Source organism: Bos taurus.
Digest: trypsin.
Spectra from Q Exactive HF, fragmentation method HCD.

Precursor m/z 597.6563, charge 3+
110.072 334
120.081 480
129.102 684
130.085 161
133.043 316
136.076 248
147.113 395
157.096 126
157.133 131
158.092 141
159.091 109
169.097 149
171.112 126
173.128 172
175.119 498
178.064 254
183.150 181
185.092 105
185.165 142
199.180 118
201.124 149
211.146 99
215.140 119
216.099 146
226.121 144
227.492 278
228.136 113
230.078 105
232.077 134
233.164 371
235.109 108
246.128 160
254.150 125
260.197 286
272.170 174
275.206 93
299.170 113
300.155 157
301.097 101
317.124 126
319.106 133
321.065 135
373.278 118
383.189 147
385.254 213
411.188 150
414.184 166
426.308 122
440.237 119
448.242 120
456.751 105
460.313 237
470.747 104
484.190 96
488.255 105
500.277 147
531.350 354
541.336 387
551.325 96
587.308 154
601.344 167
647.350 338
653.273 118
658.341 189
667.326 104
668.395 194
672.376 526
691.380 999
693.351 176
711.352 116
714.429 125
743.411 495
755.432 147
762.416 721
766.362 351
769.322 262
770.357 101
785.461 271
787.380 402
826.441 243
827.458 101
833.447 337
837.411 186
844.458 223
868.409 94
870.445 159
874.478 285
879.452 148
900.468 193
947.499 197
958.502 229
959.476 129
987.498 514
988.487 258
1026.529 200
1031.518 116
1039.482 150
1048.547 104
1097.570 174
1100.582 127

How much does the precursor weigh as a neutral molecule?
1789.947 Da = 3 × (m/z − 1.00728).

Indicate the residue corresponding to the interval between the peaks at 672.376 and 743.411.
Difference 71.035, in line with alanine (A) (residue mass 71.037).

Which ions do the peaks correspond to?
147.113 (y1+), 260.197 (y2+), 373.278 (y3+), 460.313 (y4+), 531.350 (y5+), 691.380 (y6+), 762.416 (y7+), 947.499 (y9+), 1048.547 (y10+), 426.308 (b4+), 541.336 (b5+), 672.376 (b6+), 743.411 (b7+), 844.458 (b8+), 958.502 (b9+), 1100.582 (b11+), 129.102 (y1-H2O+), 130.085 (y1-NH3+), 1031.518 (y10-NH3+), 826.441 (b8-H2O+), 470.747 (b9-H2O++), 300.155 (internal ALD), 301.097 (internal C(cam)AS-H2O), 319.106 (internal C(cam)AS), 133.043 (imm C(cam))

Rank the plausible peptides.
- KLALDMATNAAC(cam)ASLLK (confidence 0.99)

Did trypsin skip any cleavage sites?
1 missed: after K1.

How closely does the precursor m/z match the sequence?
Since the calculated m/z is 597.6550, the error works out to +2.3 ppm.

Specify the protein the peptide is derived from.
Osteoclast-stimulating factor 1 (OSTF1, Q8MJ50), residues 174 to 190.